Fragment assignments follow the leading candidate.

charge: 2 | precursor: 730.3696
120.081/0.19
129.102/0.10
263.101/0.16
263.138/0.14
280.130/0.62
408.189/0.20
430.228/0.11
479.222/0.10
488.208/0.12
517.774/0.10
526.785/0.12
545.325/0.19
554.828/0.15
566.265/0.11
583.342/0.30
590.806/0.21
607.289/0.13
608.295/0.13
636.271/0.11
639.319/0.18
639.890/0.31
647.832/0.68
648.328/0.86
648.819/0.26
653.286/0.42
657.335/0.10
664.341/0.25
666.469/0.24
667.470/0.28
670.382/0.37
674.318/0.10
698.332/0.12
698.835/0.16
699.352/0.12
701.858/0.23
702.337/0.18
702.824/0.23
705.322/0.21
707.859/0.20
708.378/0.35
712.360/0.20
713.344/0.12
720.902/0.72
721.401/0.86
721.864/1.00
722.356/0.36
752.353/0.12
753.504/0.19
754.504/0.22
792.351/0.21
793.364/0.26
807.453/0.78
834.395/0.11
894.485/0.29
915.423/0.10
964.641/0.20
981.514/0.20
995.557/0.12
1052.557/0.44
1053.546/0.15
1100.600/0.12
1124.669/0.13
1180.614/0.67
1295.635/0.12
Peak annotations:
- 120.081: immonium F
- 263.101: y2-NH3
- 263.138: int(YV)
- 280.130: y2
- 408.189: y3
- 479.222: y4
- 517.774: b9-H2O 2+
- 526.785: b9 2+
- 545.325: b4
- 566.265: y5
- 590.806: b10 2+
- 636.271: y6-NH3
- 639.319: b11-NH3 2+
- 647.832: b11 2+
- 648.328: b11 2+ iso1
- 653.286: y6
- 708.378: b5
- 721.864: prec-NH3 2+
- 752.353: y7
- 807.453: b6
- 894.485: b7
- 915.423: y8
- 981.514: b8
- 1052.557: b9
- 1180.614: b10
Match: LRFQYVSSAQNF (99%)
Molecular formula: C67H98N18O19 | Monoisotopic mass: 1458.7256 Da | Observed mass: 1458.725 Da | Order taken from the database: L1-Q4

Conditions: Sample details: run type: standard. Fragmentation method: HCD. These are synthetic peptides, not a digest.